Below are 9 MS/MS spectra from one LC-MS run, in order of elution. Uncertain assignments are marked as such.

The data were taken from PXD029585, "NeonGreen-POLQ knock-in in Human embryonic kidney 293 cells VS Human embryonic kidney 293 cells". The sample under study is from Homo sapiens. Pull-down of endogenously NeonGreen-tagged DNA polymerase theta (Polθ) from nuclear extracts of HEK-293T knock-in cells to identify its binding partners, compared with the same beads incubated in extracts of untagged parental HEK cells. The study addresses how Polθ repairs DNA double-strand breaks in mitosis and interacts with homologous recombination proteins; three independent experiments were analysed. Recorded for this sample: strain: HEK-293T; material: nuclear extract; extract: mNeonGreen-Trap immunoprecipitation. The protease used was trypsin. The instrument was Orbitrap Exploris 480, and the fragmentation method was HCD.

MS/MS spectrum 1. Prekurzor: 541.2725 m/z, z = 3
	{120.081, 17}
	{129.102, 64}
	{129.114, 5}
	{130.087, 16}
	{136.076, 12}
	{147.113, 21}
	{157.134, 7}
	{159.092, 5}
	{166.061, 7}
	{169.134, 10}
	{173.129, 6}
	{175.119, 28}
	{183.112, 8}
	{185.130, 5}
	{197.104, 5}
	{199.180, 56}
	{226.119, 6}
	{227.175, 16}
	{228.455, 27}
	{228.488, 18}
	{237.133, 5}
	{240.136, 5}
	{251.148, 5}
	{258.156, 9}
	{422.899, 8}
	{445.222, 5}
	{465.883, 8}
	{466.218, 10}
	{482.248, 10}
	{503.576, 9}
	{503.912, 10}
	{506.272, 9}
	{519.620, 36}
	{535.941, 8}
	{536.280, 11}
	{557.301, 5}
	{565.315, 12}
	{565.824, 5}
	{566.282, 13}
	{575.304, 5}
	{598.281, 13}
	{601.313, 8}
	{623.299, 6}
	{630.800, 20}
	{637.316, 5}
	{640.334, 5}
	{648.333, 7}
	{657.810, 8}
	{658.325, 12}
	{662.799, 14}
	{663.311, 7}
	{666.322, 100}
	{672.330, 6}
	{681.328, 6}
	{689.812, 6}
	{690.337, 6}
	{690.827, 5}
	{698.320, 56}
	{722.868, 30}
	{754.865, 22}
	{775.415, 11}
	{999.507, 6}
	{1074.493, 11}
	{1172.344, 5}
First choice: LLAEKEREM(ox)AEMR, probability 45% / LLAEKEREMAEM(ox)R, probability 40%
Too few site-determining ions to place the modification firmly.
Taxon: Homo sapiens
Peak annotations for the first candidate: 175.119 (y1) | 598.281 (y9^2) | 662.799 (y10^2) | 698.320 (y11^2) | 465.883 (y11^3) | 754.865 (y12^2) | 503.576 (y12^3) | 227.175 (b2) | 566.282 (y9-64^2) | 630.800 (y10-64^2) | 666.322 (y11-64^2) | 689.812 (y11-17^2) | 722.868 (y12-64^2) | 199.180 (a2) | 129.114 (imm R) | 466.218 (y11^3+i) | 503.912 (y12^3+i)

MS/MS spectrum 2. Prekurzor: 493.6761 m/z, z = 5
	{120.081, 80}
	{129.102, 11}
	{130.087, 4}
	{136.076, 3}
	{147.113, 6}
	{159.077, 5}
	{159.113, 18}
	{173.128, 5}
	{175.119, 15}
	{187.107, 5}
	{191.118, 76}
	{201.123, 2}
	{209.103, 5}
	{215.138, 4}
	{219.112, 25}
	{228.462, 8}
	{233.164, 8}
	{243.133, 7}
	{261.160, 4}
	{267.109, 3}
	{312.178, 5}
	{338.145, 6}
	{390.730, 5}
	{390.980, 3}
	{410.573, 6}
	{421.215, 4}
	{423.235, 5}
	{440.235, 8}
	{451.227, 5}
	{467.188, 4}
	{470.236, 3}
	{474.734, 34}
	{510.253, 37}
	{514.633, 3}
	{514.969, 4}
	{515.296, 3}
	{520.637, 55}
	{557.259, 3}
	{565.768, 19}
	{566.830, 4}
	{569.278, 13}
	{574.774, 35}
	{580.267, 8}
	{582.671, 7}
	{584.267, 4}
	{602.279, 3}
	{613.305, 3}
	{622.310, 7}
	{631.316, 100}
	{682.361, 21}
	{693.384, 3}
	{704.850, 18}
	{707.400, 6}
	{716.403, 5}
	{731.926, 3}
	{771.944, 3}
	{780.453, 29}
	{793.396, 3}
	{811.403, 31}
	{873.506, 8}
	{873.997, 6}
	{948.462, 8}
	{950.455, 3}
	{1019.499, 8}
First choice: TGSISSSVSVPAKPERRPSLPPSK, probability 60%
Peak annotations: 147.113 (y1) | 731.926 (y13^2) | 780.453 (y14^2) | 520.637 (y14^3) | 873.506 (y16^2) | 582.671 (y16^3) | 159.077 (b2) | 129.102 (y1-18) | 130.087 (y1-17) | 707.400 (y7-18) | 771.944 (y14-17^2) | 602.279 (b7-18)
Looks chimeric with: AFLEAHELEQHR, 3+, precursor 493.92. Ions: 175.119 (y1) | 219.112 (b2) | 312.178 (y2) | 440.235 (y3) | 569.278 (y4) | 682.361 (y5) | 811.403 (y6) | 948.462 (y7) | 1019.499 (y8)

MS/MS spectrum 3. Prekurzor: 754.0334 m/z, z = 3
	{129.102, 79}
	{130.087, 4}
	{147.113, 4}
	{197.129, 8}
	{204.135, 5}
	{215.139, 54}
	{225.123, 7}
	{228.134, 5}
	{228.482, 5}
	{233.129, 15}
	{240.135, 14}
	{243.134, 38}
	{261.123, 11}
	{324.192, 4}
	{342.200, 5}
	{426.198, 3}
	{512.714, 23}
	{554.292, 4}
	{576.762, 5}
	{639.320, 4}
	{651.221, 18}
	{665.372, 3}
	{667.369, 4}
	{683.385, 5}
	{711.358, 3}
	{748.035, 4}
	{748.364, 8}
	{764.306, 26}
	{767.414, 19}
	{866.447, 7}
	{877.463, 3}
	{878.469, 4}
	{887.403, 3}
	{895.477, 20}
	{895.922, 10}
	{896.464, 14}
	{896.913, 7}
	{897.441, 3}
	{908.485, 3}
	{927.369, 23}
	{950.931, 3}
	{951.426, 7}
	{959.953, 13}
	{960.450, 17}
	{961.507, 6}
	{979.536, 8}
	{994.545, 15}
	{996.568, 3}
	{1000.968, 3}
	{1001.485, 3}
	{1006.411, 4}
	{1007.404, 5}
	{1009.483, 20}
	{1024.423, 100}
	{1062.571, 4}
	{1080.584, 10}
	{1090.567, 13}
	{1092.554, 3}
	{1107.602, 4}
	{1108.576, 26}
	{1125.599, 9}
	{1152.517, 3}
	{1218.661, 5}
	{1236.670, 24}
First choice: KPYDCKECGKSFSSLGNLQR, probability 60%
Peak annotations: 1108.576 (y10) | 1236.670 (y11) | 1024.423 (b9) | 512.714 (b9^2) | 1152.517 (b10) | 576.762 (b10^2) | 683.385 (y6-17) | 1090.567 (y10-18) | 1218.661 (y11-18) | 1006.411 (b9-18) | 1007.404 (b9-17) | 748.035 (p-18^3) | 748.364 (p-17^3)

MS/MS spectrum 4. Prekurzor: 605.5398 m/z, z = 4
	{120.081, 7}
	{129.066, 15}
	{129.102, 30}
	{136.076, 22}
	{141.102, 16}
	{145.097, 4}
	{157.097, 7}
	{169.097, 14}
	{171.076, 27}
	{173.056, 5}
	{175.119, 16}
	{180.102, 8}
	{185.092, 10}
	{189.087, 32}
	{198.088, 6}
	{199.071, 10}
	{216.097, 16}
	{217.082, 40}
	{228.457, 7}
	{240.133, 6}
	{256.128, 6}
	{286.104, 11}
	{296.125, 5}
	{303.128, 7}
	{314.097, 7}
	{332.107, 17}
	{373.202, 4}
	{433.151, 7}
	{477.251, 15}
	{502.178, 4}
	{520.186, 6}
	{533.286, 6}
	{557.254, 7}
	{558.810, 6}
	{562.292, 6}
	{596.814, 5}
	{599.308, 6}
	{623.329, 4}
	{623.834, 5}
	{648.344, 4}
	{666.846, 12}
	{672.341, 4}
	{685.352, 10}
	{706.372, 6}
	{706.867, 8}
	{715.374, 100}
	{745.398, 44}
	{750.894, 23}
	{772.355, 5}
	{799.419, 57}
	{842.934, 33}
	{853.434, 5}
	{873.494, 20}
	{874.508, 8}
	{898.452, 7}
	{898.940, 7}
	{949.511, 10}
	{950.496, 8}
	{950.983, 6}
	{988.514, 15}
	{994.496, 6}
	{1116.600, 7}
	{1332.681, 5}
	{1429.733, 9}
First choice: TDDTSSQSPAPSEKDKPSSWLR, probability 99%
Formula: C101H159N29O40
Calculated mass: 2418.1299 Da
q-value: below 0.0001
Taxon: Homo sapiens
Stretches of unproven order: T1-D2, S6-Q7, S18-L21
Peak annotations: 175.119 (y1) | 648.344 (y5) | 745.398 (y6) | 373.202 (y6^2) | 873.494 (y7) | 988.514 (y8) | 1116.600 (y9) | 558.810 (y9^2) | 623.329 (y10^2) | 1332.681 (y11) | 666.846 (y11^2) | 1429.733 (y12) | 715.374 (y12^2) | 477.251 (y12^3) | 750.894 (y13^2) | 799.419 (y14^2) | 533.286 (y14^3) | 842.934 (y15^2) | 562.292 (y15^3) | 217.082 (b2) | 332.107 (b3) | 433.151 (b4) | 520.186 (b5) | 706.372 (y12-18^2) | 706.867 (y12-17^2) | 898.452 (y16-17^2) | 199.071 (b2-18) | 314.097 (b3-18) | 502.178 (b5-18) | 189.087 (a2) | 141.102 (internal PA-28) | 157.097 (internal SP-28) | 169.097 (internal PA) | 185.092 (internal SP) | 198.088 (internal SQ-18) | 216.097 (internal SQ) | 256.128 (internal SPA) | 303.128 (internal SSQ) | 557.254 (internal PSEKD) | 685.352 (internal PSEKDK) | 623.834 (y10^2+i)

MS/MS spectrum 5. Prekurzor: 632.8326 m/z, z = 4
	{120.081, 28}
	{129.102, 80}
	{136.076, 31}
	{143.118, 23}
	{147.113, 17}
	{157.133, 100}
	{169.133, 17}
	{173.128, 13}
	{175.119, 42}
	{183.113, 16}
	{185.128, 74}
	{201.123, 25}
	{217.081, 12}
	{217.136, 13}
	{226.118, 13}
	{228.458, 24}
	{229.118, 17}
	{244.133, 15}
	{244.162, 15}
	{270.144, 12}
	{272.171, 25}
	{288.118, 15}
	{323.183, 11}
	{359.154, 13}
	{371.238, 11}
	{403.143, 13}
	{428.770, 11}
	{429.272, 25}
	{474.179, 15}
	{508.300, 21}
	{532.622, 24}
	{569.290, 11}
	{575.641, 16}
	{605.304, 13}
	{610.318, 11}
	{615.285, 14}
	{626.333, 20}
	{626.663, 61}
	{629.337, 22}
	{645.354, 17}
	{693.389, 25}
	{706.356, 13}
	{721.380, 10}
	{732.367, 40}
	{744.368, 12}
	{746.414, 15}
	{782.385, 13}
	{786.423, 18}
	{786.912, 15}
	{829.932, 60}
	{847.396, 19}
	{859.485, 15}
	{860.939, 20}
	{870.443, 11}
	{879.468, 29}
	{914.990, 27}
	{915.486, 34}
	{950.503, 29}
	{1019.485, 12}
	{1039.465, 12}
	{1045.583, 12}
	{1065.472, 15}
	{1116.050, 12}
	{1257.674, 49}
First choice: LALDSEAAVSADKPDSVLTHHVPR, probability 99%
Formula: C109H178N32O37
Calculated mass: 2527.3031 Da
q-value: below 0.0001
Taxon: Homo sapiens
Stretches of unproven order: L1-A2, D4-E6, A11-D12, P14-D15, S16-V17
Peak annotations: 175.119 (y1) | 272.171 (y2) | 371.238 (y3) | 508.300 (y4) | 645.354 (y5) | 323.183 (y5^2) | 746.414 (y6) | 859.485 (y7) | 1045.583 (y9) | 1257.674 (y11) | 629.337 (y11^2) | 693.389 (y12^2) | 786.423 (y14^2) | 829.932 (y15^2) | 879.468 (y16^2) | 914.990 (y17^2) | 610.318 (y17^3) | 950.503 (y18^2) | 1116.050 (y21^2) | 744.368 (y21^3) | 185.128 (b2) | 870.443 (b9) | 157.133 (a2) | 201.123 (internal LD-28) | 217.081 (internal SE) | 229.118 (internal LD) | 288.118 (internal SEA) | 359.154 (internal SEAA) | 403.143 (internal DSEA) | 915.486 (y17^2+i)

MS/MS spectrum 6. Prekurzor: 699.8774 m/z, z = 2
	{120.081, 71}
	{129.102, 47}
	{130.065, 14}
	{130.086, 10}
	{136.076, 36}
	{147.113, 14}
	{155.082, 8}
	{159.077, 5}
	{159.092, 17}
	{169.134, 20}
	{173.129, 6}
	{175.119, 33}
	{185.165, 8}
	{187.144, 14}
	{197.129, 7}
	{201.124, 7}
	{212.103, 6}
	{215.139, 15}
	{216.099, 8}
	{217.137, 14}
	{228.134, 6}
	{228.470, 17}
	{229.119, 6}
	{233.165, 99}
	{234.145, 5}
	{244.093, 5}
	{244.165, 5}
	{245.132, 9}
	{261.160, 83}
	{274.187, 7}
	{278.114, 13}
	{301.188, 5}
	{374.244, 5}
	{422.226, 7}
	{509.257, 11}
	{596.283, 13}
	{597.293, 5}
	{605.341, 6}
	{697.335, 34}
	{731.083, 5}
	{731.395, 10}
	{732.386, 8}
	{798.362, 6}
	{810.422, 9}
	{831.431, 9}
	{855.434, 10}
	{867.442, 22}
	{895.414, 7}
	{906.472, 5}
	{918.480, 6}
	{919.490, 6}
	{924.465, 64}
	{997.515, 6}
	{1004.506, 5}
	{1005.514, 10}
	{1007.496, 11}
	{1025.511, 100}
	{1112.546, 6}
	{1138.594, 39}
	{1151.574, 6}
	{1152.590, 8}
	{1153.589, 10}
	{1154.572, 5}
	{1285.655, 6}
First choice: LFITGGITSSSTSK, probability 99%
Formula: C61H103N15O22
Calculated mass: 1397.7402 Da
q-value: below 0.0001
Taxon: Homo sapiens
Stretches of unproven order: S11-T12
Peak annotations: 147.113 (y1) | 234.145 (y2) | 422.226 (y4) | 509.257 (y5) | 596.283 (y6) | 697.335 (y7) | 810.422 (y8) | 867.442 (y9) | 924.465 (y10) | 1025.511 (y11) | 1138.594 (y12) | 1285.655 (y13) | 261.160 (b2) | 374.244 (b3) | 129.102 (y1-18) | 130.086 (y1-17) | 1007.496 (y11-18) | 233.165 (a2) | 159.077 (internal TG) | 187.144 (internal IT-28) | 197.129 (internal IT-18) | 215.139 (internal IT) | 216.099 (internal TGG) | 228.134 (internal GGI) | 120.081 (imm F)

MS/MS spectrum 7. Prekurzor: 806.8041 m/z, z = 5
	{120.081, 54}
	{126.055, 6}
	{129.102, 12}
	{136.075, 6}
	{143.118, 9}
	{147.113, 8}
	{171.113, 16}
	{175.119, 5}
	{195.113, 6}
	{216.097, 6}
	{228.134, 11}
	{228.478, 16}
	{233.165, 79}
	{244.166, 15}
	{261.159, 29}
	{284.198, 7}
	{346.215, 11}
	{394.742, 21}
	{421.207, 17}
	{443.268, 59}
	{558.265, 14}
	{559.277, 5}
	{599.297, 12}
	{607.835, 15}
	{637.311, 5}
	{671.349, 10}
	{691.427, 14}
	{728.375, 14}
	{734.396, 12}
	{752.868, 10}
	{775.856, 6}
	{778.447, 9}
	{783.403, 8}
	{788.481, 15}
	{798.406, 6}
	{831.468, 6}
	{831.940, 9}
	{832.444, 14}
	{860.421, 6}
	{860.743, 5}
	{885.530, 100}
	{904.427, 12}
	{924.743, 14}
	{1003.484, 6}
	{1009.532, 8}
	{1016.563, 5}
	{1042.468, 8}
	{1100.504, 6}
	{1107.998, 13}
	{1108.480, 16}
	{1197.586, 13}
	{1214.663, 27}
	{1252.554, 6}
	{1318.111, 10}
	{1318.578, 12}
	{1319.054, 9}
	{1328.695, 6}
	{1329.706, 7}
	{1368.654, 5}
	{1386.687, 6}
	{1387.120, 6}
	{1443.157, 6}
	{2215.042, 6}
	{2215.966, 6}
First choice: FIMGDSSVQDQWKELSHEDLEPPPEHIPPPPRPPK, probability 60%
Peak annotations: 147.113 (y1) | 244.166 (y2) | 171.113 (y3^2) | 691.427 (y6) | 346.215 (y6^2) | 788.481 (y7) | 394.742 (y7^2) | 885.530 (y8) | 443.268 (y8^2) | 778.447 (y14^2) | 261.159 (b2) | 129.102 (y1-18) | 2215.966 (b19-17) | 1107.998 (b19-18^2) | 1108.480 (b19-17^2) | 233.165 (a2) | 195.113 (internal PP) | 228.134 (internal VQ) | 421.207 (internal EPPP) | 558.265 (internal DQWK) | 671.349 (internal PPPEHI) | 120.081 (imm F)

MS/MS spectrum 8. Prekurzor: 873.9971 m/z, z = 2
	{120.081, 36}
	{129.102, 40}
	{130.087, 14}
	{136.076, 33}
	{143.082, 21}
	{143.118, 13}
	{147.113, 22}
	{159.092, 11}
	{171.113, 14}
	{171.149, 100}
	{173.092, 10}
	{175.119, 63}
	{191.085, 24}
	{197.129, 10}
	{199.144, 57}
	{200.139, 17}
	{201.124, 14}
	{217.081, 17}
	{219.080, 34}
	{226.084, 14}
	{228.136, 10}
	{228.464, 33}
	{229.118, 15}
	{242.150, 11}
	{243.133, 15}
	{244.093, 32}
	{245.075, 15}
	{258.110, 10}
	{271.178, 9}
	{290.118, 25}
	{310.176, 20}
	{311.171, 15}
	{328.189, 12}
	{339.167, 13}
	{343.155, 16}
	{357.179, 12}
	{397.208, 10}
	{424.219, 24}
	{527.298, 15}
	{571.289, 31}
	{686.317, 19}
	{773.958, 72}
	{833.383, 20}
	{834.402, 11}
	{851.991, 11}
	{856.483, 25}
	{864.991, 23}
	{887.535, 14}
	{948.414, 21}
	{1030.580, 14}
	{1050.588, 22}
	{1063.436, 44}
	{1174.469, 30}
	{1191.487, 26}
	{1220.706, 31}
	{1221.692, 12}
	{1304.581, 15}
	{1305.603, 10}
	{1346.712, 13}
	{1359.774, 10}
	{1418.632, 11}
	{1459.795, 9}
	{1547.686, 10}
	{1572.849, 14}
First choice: AEGLRGIYTGLSAGLLR, probability 99%
Formula: C77H131N23O23
Calculated mass: 1745.9788 Da
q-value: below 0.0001
Taxon: Homo sapiens
Stretches of unproven order: A1-E2, L4-R5, G6-I7, T9-G14
Peak annotations: 175.119 (y1) | 887.535 (y9) | 1050.588 (y10) | 1220.706 (y12) | 773.958 (y15^2) | 258.110 (b3) | 527.298 (b5) | 1346.712 (b14) | 1459.795 (b15) | 271.178 (y2-17) | 1359.774 (y13-17) | 173.092 (a2) | 864.991 (p-18^2) | 242.150 (internal AGL) | 136.076 (imm Y)

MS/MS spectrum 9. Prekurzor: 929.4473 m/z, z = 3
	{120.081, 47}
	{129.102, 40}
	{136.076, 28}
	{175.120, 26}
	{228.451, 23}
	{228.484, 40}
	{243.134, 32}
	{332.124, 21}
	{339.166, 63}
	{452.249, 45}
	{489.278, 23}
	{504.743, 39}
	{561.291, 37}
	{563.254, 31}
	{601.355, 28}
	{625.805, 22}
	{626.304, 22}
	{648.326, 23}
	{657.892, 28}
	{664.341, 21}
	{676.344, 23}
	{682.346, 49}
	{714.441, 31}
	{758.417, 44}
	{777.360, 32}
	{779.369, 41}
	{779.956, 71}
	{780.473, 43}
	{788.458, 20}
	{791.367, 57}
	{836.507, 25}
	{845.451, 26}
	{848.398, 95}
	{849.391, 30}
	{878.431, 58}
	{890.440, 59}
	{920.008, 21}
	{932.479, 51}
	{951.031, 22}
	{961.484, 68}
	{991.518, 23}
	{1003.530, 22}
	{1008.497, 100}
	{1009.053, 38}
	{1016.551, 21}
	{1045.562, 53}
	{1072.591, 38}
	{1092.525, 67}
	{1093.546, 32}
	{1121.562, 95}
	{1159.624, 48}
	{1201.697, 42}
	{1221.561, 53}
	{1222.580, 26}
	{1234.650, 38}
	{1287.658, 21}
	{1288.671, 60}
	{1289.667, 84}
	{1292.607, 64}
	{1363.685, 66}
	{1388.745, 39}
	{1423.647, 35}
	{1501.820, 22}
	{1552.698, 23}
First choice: LPTHPFEADLLEMAEMIAEDEEKK, probability 90%
Formula: C122H192N28O42S2
Calculated mass: 2785.3190 Da
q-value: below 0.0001
Taxon: Homo sapiens
Stretches of unproven order: L1-D9, D20-K24
Peak annotations: 648.326 (y5) | 777.360 (y6) | 848.398 (y7) | 961.484 (y8) | 1092.525 (y9) | 1221.561 (y10) | 1292.607 (y11) | 1423.647 (y12) | 1552.698 (y13) | 1008.497 (b9) | 504.743 (b9^2) | 1121.562 (b10) | 561.291 (b10^2) | 1234.650 (b11) | 1363.685 (b12) | 682.346 (b12^2) | 129.102 (y1-18) | 120.081 (imm F)